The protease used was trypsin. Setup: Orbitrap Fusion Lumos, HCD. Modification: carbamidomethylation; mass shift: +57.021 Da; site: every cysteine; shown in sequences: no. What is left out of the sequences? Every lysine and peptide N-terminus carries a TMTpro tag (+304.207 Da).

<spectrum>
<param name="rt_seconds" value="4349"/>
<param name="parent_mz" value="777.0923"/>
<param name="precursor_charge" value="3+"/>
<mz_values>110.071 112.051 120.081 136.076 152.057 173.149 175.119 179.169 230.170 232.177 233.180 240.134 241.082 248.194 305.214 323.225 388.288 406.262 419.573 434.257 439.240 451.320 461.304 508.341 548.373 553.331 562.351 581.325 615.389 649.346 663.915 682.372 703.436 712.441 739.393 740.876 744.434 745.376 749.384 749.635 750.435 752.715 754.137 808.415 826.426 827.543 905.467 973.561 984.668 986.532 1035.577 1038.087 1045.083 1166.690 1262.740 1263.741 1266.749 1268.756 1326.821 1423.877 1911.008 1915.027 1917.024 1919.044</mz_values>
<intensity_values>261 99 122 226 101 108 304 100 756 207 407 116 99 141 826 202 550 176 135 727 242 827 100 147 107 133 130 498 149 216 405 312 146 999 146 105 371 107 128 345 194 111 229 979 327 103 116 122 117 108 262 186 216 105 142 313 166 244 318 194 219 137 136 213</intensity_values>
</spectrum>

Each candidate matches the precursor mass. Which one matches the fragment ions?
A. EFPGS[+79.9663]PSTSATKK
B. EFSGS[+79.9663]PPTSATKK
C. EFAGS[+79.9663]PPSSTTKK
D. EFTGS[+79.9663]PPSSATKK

(D)
Matched fragment ions of the b and y series: 4 for A, 4 for B, 4 for C and 11 for D.

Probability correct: 99%
Peak annotations:
120.08,Imm-F
305.21,whole tag
406.26,a1+
434.26,b1+
451.32,y1+
553.33,a2+
581.33,b2+
615.39,y6++
663.92,y7++
682.37,b3+
703.44,y8-H2O++
712.44,y8++
739.39,b4+
744.43,precursor-H3PO4+++
808.42,b5-H3PO4+
905.47,b6-H3PO4+
984.67,y3+
1326.82,y7+
1423.88,y8+